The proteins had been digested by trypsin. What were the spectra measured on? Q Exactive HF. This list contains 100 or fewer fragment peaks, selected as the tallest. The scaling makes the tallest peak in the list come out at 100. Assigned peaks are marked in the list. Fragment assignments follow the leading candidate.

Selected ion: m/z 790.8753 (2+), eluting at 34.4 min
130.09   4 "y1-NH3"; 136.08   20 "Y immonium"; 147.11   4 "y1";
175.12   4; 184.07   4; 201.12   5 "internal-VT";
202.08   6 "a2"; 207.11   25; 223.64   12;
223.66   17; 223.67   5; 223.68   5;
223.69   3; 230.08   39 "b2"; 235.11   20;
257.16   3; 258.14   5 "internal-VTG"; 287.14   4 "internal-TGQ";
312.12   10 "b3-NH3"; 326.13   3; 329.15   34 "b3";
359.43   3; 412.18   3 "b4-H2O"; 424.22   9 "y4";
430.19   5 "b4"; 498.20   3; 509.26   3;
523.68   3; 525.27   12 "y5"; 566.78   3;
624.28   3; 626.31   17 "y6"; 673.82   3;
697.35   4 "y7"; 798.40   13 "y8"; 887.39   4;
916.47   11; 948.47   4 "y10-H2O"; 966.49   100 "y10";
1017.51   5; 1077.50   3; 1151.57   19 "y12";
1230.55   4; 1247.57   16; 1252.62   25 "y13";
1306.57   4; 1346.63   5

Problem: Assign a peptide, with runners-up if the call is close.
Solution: NDVTGQPATATTGGYK (good, 90%)

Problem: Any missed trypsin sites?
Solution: None were missed.